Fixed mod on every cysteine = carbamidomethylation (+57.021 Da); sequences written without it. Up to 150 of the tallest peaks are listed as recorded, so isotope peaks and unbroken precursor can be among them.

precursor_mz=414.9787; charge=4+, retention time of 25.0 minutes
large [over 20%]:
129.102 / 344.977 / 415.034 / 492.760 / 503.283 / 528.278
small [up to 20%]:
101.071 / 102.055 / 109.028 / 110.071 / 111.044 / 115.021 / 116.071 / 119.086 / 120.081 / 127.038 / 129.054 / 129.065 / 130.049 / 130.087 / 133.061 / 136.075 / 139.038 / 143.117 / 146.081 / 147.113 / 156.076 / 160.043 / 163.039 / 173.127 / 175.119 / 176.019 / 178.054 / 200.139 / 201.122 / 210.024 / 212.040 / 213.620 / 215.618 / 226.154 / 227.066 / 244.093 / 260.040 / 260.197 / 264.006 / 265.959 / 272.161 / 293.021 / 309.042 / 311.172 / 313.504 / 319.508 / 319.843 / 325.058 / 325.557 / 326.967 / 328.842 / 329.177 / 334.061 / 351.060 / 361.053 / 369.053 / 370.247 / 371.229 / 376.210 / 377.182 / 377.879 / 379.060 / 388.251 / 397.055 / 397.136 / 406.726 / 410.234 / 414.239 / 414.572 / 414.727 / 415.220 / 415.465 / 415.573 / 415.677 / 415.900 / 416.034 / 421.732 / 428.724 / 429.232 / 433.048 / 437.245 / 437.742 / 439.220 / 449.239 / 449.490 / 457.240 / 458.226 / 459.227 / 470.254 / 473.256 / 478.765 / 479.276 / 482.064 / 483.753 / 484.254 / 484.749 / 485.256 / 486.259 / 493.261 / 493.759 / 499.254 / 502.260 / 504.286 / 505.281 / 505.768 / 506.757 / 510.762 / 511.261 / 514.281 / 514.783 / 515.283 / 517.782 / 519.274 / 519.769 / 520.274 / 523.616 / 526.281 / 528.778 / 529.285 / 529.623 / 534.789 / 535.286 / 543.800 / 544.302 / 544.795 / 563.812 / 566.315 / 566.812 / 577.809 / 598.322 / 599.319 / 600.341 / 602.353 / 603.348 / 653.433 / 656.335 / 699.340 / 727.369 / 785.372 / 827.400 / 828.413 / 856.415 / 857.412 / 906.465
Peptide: AKEELERQAVDQIK
Certainty: 99%
Other possibilities: none
PTMs: none | Formula: C70H121N21O25 | Calculated monoisotopic mass: 1655.8842 Da | Bond coverage: 10 of 13 | From protein: Ezrin (EZR, P15311) | Location: 399-412 | Species: Homo sapiens | Observed mass: 1655.886 Da
Fragment assignments:
101.071,imm. Q
102.055,imm. E
129.102,y1-H2O+
130.087,y1-NH3+
147.113,y1+
200.139,b2+
260.197,y2+
311.172,b3-H2O+
328.842,b8+++
329.177,b8+++ 13C
370.247,y3-H2O+
371.229,y3-NH3+
388.251,y3+
458.226,b4+
459.227,b4+ 13C
479.276,y8++
483.753,b8-H2O++
484.254,b8-H2O++ 13C
486.259,y4-NH3+
492.760,b8++
493.261,b8++ 13C
493.759,b8++ 13C2
503.283,y4+
504.286,y4+ 13C
519.274,b9-H2O++
519.769,b9-NH3++
520.274,b9-NH3++ 13C
528.278,b9++
528.778,b9++ 13C
534.789,y9-H2O++
535.286,y9-NH3++
543.800,y9++
544.302,y9++ 13C
577.809,b10++
600.341,y10++
602.353,y5+

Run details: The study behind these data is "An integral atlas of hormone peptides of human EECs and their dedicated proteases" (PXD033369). In terms of species, the sample is from Homo sapiens. Conditions of this sample: genotype: CPE knockout. The samples were not digested with a protease. For these measurements the instrument was Orbitrap Exploris 480.